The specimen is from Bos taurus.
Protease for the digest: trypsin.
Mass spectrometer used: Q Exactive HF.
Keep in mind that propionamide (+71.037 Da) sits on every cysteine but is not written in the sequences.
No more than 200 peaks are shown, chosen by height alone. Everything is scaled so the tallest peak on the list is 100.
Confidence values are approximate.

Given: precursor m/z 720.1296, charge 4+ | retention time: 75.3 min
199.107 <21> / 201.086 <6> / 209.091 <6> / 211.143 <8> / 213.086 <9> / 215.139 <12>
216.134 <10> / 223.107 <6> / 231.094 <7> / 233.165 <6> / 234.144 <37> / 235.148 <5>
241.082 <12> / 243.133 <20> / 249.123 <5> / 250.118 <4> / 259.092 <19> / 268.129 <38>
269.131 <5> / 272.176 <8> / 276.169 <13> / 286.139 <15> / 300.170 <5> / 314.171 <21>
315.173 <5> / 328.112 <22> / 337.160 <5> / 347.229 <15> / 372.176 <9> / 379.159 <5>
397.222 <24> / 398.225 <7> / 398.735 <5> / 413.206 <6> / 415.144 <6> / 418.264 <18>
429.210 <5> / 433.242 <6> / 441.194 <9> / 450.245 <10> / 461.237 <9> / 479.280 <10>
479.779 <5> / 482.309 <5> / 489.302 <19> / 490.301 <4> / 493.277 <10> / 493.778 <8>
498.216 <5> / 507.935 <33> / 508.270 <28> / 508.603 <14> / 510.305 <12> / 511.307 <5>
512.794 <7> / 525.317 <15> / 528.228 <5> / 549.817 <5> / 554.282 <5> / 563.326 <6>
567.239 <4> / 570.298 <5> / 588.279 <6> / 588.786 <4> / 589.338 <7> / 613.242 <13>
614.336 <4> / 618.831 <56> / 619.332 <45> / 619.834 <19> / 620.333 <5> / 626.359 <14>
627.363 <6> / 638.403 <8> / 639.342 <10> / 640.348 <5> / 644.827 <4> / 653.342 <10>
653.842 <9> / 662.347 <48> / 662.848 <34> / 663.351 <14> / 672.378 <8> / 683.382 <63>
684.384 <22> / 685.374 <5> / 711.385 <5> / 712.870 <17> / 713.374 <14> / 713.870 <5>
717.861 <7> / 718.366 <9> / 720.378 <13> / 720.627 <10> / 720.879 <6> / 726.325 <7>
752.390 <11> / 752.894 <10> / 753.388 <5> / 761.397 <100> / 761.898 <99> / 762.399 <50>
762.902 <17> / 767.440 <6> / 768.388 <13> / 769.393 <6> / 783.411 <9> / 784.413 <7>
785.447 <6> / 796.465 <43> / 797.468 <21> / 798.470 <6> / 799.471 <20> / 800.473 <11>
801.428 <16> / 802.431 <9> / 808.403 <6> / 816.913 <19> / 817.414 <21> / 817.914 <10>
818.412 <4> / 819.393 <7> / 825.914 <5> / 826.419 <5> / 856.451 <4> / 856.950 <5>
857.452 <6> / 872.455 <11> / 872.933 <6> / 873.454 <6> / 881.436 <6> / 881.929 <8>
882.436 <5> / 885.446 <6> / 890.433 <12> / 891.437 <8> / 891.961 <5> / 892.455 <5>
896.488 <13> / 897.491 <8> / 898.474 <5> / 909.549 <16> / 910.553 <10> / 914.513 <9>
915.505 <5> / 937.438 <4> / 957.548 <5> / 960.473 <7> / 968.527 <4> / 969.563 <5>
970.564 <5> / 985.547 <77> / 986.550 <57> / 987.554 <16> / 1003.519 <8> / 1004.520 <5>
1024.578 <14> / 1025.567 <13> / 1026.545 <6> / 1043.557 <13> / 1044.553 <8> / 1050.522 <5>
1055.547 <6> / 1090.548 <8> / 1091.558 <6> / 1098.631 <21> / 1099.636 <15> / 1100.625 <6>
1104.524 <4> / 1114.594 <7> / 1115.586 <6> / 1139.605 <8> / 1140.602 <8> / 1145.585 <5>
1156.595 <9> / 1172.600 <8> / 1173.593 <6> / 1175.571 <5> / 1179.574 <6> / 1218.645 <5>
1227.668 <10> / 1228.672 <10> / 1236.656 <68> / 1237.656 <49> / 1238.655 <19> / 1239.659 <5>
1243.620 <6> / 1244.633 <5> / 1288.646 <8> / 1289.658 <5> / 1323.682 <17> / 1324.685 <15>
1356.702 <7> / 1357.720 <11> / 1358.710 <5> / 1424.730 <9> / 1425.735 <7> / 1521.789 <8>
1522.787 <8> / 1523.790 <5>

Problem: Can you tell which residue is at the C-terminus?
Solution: Lysine, written K.

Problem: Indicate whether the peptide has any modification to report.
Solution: Modifications to report: none.

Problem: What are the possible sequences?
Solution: LAEFKPLWIEEPTSPDDILGHAAISK
Confidence: 99%

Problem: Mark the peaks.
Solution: 199.107 = int(PT), 201.086 = int(AE), 211.143 = int(PL), 213.086 = int(PD), 215.139 = int(IE-CO), 216.134 = y2-H2O, 234.144 = y2, 235.148 = y2 isotope, 241.082 = int(EE-H2O), 243.133 = int(IE), 259.092 = int(EE), 268.129 = int(PTS-H2O), 269.131 = int(PTS-H2O) isotope, 272.176 = int(LW-CO), 276.169 = int(FK), 286.139 = int(PTS), 300.170 = int(LW), 314.171 = b3, 315.173 = b3 isotope, 328.112 = int(PDD), 337.160 = int(GHAA), 347.229 = y3, 372.176 = int(IEE), 397.222 = int(PLW), 398.225 = int(PLW) isotope, 398.735 = y8++, 415.144 = int(SPDD), 418.264 = y4, 429.210 = int(WIE), 433.242 = a4, 441.194 = int(PDDI), 461.237 = b4, 489.302 = y5, 490.301 = y5 isotope, 493.277 = b8++, 493.778 = b8++ isotope, 498.216 = int(PTSPD), 507.935 = y15+++, 508.270 = y15+++ isotope, 508.603 = y15+++ 2nd isotope, 510.305 = int(PLWI), 511.307 = int(PLWI) isotope, 512.794 = y10++, 525.317 = int(KPLW), 549.817 = b9++, 554.282 = int(PDDIL), 570.298 = y11++, 589.338 = b5, 613.242 = int(PTSPDD), 614.336 = b10++, 618.831 = y12++, 619.332 = y12++ isotope, 619.834 = y12++ 2nd isotope, 620.333 = y12++ 3rd isotope, 626.359 = y6, 627.363 = y6 isotope, 653.342 = y13-H2O++, 653.842 = y13-H2O++ isotope, 662.347 = y13++, 662.848 = y13++ isotope, 663.351 = y13++ 2nd isotope, 683.382 = y7, 684.384 = y7 isotope, 712.870 = y14++, 713.374 = y14++ isotope, 713.870 = y14++ 2nd isotope, 752.390 = y15-H2O++, 752.894 = y15-H2O++ isotope, 761.397 = y15++, 761.898 = y15++ isotope, 762.399 = y15++ 2nd isotope, 762.902 = y15++ 3rd isotope, 768.388 = int(PLWIEE), 769.393 = int(PLWIEE) isotope, 796.465 = y8, 797.468 = y8 isotope, 798.470 = y8 2nd isotope, 799.471 = b7, 800.473 = b7 isotope, 816.913 = y16-H2O++, 817.414 = y16-NH3++, 817.914 = y16-NH3++ isotope, 818.412 = y16-NH3++ 2nd isotope, 825.914 = y16++, 826.419 = y16++ isotope, 881.436 = y17-H2O++, 881.929 = y17-NH3++, 882.436 = y17-NH3++ isotope, 890.433 = y17++, 909.549 = y9, 910.553 = y9 isotope, 957.548 = a8, 968.527 = b8-NH3, 985.547 = b8, 986.550 = b8 isotope, 987.554 = b8 2nd isotope, 1024.578 = y10, 1098.631 = b9, 1099.636 = b9 isotope, 1139.605 = y11, 1140.602 = y11 isotope, 1218.645 = y12-H2O, 1227.668 = b10, 1228.672 = b10 isotope, 1236.656 = y12, 1237.656 = y12 isotope, 1238.655 = y12 2nd isotope, 1239.659 = y12 3rd isotope, 1323.682 = y13, 1324.685 = y13 isotope, 1356.702 = b11, 1424.730 = y14, 1425.735 = y14 isotope, 1521.789 = y15, 1522.787 = y15 isotope, 1523.790 = y15 2nd isotope

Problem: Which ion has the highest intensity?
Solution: m/z 761.397 is due to y15++, that is, the last 15 residues (PTSPDDILGHAAISK), charge 2+.

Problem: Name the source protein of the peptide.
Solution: Mitochondrial enolase superfamily member 1 (ENOSF1, Q2KIA9), residues 267 to 292.